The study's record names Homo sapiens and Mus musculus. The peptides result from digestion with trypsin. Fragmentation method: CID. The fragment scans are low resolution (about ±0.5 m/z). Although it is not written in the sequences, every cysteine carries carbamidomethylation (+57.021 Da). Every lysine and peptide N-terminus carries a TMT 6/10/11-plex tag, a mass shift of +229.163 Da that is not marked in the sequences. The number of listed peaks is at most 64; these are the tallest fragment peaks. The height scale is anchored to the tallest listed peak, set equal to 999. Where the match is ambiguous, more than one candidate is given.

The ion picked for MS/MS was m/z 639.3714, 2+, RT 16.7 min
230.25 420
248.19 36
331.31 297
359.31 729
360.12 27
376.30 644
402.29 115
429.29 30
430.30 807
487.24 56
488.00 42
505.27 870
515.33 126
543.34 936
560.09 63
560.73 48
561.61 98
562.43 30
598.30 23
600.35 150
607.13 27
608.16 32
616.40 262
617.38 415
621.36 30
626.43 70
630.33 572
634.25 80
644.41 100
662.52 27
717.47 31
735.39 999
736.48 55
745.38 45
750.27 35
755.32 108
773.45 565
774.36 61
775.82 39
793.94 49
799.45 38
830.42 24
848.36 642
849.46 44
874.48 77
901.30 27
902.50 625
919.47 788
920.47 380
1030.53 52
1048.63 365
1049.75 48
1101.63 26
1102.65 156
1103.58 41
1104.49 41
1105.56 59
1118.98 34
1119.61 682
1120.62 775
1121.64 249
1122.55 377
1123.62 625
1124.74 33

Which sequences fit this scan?
EALTEEK
Certainty: firm
Other contenders: -

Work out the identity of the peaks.
| m/z | ion |
|---|---|
| 376.30 | y1 |
| 505.27 | y2 |
| 634.25 | y3 |
| 735.39 | y4 |
| 848.36 | y5 |
| 919.47 | y6 |
| 359.31 | b1 |
| 430.30 | b2 |
| 543.34 | b3 |
| 644.41 | b4 |
| 773.45 | b5 |
| 902.50 | b6 |
| 487.24 | y2-H2O |
| 617.38 | y3-NH3 |
| 717.47 | y4-H2O |
| 830.42 | y5-H2O |
| 626.43 | b4-H2O |
| 755.32 | b5-H2O |
| 331.31 | a1 |
| 402.29 | a2 |
| 515.33 | a3 |
| 874.48 | a6 |
| 616.40 | y3-H2O or a4 |
| 630.33 | precursor-H2O²⁺ |
| 360.12 | b1 M+1 |
| 736.48 | y4 M+1 |
| 774.36 | b5 M+1 |
| 849.46 | y5 M+1 |
| 920.47 | y6 M+1 |